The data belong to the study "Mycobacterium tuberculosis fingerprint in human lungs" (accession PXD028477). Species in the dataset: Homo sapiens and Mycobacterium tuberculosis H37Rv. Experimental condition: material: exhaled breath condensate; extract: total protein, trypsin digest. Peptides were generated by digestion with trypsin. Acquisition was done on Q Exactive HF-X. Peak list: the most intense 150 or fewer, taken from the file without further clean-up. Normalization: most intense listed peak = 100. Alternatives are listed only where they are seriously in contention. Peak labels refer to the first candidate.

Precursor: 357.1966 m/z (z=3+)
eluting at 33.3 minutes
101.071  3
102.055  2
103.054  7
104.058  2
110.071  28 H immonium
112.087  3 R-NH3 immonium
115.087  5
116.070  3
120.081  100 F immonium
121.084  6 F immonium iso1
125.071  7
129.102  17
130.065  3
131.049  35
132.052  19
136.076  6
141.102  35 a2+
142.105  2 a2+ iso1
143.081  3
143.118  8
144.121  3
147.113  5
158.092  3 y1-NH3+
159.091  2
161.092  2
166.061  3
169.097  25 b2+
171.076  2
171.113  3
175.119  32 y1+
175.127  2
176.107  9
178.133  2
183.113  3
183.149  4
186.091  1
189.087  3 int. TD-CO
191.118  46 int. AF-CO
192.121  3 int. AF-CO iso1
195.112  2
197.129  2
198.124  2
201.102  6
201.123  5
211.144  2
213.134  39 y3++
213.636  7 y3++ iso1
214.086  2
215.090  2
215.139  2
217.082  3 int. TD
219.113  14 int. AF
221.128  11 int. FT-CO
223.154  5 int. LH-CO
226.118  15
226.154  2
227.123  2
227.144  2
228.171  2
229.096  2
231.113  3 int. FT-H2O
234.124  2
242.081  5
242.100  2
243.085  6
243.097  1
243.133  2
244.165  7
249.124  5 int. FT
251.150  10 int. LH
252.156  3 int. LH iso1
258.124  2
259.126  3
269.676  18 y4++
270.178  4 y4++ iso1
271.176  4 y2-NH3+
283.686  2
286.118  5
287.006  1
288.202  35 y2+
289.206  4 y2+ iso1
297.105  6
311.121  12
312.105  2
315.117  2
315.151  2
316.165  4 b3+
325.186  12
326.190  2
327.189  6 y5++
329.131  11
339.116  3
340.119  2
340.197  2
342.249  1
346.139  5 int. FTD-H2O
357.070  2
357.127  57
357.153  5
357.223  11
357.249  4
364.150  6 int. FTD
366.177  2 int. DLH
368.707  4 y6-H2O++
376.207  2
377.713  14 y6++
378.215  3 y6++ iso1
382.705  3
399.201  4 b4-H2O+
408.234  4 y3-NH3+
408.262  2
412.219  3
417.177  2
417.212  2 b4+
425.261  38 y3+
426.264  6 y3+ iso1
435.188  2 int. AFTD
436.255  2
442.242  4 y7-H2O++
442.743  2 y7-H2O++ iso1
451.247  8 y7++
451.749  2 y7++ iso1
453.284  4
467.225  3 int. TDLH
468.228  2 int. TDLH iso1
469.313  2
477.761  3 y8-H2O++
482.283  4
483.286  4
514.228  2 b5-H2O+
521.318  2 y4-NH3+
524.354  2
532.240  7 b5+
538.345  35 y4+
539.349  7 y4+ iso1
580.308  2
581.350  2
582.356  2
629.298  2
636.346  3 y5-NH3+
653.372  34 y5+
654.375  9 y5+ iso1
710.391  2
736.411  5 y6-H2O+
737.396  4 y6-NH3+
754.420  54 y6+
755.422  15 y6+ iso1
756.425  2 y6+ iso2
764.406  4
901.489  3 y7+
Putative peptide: PAFTDLHLR
Confidence in the match: near certain, 99%
Precursor mass error: -3.4 ppm
Protein: Apolipoprotein B-100 (APOB, P04114)
Residues: 3981-3989
Organism: Homo sapiens
Measured neutral mass: 1068.568 Da
Cleavage: one end was not made by the enzyme